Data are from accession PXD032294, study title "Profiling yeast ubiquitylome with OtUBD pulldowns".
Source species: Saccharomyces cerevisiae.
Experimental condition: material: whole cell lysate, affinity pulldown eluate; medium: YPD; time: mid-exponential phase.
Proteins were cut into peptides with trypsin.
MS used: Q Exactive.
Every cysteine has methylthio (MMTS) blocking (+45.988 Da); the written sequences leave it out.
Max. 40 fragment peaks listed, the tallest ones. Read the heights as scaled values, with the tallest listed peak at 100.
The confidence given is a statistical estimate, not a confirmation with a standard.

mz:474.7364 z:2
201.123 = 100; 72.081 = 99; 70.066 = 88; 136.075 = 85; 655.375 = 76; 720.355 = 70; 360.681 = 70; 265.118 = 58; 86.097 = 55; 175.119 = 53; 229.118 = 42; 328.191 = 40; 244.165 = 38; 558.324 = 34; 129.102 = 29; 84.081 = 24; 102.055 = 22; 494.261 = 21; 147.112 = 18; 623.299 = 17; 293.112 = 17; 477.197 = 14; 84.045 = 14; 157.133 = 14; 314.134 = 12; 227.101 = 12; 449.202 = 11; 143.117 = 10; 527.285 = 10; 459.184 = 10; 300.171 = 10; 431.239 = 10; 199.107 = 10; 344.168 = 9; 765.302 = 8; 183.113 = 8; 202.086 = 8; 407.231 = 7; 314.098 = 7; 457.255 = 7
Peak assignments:
201.123 → a2
72.081 → immonium V
70.066 → immonium P
136.075 → immonium Y
720.355 → y6
360.681 → y6^2
229.118 → b2
244.165 → y2
129.102 → y1-18
84.081 → immonium K-17
102.055 → immonium E
494.261 → y4
147.112 → y1
623.299 → y5
477.197 → internal PESY
84.045 → immonium E-18
314.134 → internal PES
227.101 → internal EP
199.107 → internal EP-28
407.231 → y3
Candidate: VEPESYPK, very strong
Mods: none
Elemental formula: C43H65N9O15
Calculated mass: 947.4600 Da
Mass error: -1.9 ppm
Share of listed intensity explained: 64%
Bonds covered: 6 of 7
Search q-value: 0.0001
Species: Saccharomyces cerevisiae
Residues the ladder does not order: V1-E2